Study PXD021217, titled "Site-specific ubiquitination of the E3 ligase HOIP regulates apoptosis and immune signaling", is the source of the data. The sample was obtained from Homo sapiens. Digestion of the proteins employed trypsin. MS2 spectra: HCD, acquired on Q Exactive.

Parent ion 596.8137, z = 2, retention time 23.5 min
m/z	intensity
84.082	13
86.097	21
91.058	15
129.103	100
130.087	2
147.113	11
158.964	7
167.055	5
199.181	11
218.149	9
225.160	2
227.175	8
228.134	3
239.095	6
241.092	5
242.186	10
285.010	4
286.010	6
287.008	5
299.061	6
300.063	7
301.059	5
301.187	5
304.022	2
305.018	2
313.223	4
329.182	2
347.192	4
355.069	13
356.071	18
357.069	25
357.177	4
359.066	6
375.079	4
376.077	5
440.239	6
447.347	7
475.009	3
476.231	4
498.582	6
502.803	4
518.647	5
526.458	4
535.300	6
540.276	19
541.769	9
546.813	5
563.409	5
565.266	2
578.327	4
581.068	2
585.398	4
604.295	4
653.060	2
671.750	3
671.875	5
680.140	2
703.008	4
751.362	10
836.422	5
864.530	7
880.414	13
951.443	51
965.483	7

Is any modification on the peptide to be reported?
No reportable modification.

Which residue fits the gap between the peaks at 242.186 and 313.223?
Spacing 71.037 -> alanine (A), residue mass 71.037.

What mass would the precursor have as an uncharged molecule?
Mass (neutral) 1191.613 Da, computed as (m/z − 1.00728) × 2.

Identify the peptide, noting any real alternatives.
LKAEFQEEAK 99%

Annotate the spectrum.
84.082,imm(K-NH3)
86.097,imm(L/I)
129.103,y1-H2O+
130.087,y1-NH3+
147.113,y1+
218.149,y2+
225.160,b2-NH3+
242.186,b2+
313.223,b3+
329.182,y3-H2O+
347.192,y3+
476.231,y4+
540.276,y9++
604.295,y5+
751.362,y6+
880.414,y7+
951.443,y8+

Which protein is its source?
Desmoplakin (DSP, P15924), residues 1330 to 1339.

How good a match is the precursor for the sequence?
That is an error of -0.6 ppm, since the calculated m/z is 596.8141.

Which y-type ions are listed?
y1, y2, y3, y4, y5, y6, y7, y8 and y9.

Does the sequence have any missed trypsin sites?
Count: 1. Location: after K2.